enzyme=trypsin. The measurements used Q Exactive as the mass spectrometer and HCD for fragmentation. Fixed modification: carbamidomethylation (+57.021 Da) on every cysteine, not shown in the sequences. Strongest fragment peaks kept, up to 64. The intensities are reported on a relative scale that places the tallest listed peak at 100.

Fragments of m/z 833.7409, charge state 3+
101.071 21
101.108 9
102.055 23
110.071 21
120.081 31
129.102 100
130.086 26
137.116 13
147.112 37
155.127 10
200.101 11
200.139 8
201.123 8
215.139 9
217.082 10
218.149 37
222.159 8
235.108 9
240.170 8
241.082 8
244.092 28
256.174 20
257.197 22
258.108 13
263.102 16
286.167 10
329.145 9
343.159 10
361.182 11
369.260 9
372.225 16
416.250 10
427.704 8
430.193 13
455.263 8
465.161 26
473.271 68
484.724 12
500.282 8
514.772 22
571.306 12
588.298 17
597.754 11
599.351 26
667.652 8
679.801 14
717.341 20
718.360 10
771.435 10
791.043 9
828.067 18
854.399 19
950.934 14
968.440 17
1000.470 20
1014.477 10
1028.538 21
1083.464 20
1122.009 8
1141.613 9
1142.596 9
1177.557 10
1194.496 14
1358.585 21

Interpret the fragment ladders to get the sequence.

Precursor neutral mass is 2498.201 Da (m/z 833.7409, charge state 3+).

From a start of water plus a proton (19.018), the y ions read from the C-terminal end:
y1 147.112: +128.094 = K
y2 218.149: +71.037 = A
y4 416.250: +198.101 = a gap consistent with P + T
y5 473.271: +57.021 = G
y6 588.298: +115.027 = D
y7 717.341: +129.043 = E
y8 854.399: +137.058 = H
y9 968.440: +114.041 = N
y10 1083.464: +115.024 = D
y12 1358.585: +275.121 = a gap consistent with F + Q, or K + M(+15.99)
Taking the last y ion from MH+ leaves 1140.62 = a gap that this step does not resolve

Reading from the N-terminal end, the b series starts at a proton (1.007):
b2 257.197: +256.190 = maybe K + K
b3 372.225: +115.028 = D
b4 500.282: +128.057 = Q
b5 599.351: +99.069 = V
b7 771.435: +172.084 = a gap consistent with A + T
b9 1028.538: +257.103 = a gap consistent with A + W, or C(+57.02) + P, or E + Q
b10 1141.613: +113.075 = L/I

From these steps alone: {256.190}DQV{172.084}{257.103}L{275.121}DNHEDG{198.101}AK. L stands for leucine or isoleucine, which have the same mass.

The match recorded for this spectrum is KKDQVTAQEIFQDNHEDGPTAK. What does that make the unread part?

The gap of 256.190 is KK, calculated 256.190.
The gap of 172.084 is TA, calculated 172.085.
The gap of 257.103 is QE, calculated 257.101.
The gap of 275.121 is FQ, calculated 275.127.
The gap of 198.101 is PT, calculated 198.100.
Total: 2498.204 Da calculated, 2498.201 Da from the precursor.

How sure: very high, 99%
Assigned peaks: 101.071 = immonium Q | 101.108 = a1 | 102.055 = immonium E | 110.071 = immonium H | 120.081 = immonium F | 129.102 = b2^2 | 130.086 = y1-17 | 147.112 = y1 | 200.101 = int(AQ) | 200.139 = y2-18 | 201.123 = y2-17 | 218.149 = y2 | 240.170 = b2-17 | 244.092 = int(DQ) | 257.197 = b2 | 258.108 = int(QE) | 329.145 = int(AQE) | 343.159 = int(DQV) | 372.225 = b3 | 416.250 = y4 | 427.704 = y8^2 | 430.193 = int(TAQE) | 455.263 = y5-18 | 473.271 = y5 | 484.724 = y9^2 | 500.282 = b4 | 514.772 = b9^2 | 588.298 = y6 | 597.754 = y11-17^2 | 599.351 = b5 | 679.801 = y12^2 | 717.341 = y7 | 771.435 = b7 | 791.043 = y21^3 | 828.067 = p-17^3 | 854.399 = y8 | 950.934 = y17^2 | 968.440 = y9 | 1000.470 = y18^2 | 1028.538 = b9 | 1083.464 = y10 | 1122.009 = y20^2 | 1141.613 = b10 | 1177.557 = y21-17^2 | 1194.496 = y11-17 | 1358.585 = y12